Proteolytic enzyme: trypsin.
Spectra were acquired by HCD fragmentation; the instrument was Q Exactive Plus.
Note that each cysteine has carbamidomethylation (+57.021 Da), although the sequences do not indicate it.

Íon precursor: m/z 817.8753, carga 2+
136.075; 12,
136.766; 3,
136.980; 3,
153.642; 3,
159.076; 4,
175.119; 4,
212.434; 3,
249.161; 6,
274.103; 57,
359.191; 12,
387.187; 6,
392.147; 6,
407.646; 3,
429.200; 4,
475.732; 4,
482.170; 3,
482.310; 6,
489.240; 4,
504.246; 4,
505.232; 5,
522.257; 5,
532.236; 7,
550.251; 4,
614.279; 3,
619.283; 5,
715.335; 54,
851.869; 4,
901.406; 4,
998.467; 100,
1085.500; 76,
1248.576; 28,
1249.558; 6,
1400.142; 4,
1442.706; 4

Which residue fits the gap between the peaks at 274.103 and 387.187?
A difference of 113.084 is observed; it matches leucine or isoleucine (L/I), residue mass 113.084.

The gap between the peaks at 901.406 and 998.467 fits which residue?
Between the peaks lies a gap of 97.061, matching proline (P), for which the residue mass is 97.053.

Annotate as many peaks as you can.
175.119 = y1; 489.240 = y4; 715.335 = y6; 901.406 = y7; 998.467 = y8; 1085.500 = y9; 159.076 = b2; 274.103 = b3; 387.187 = b4; 550.251 = b5; 532.236 = b5-H2O; 359.191 = a4; 522.257 = a5; 136.075 = Y immonium

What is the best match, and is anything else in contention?
#1 TGDLYSPWPEEANR - 99%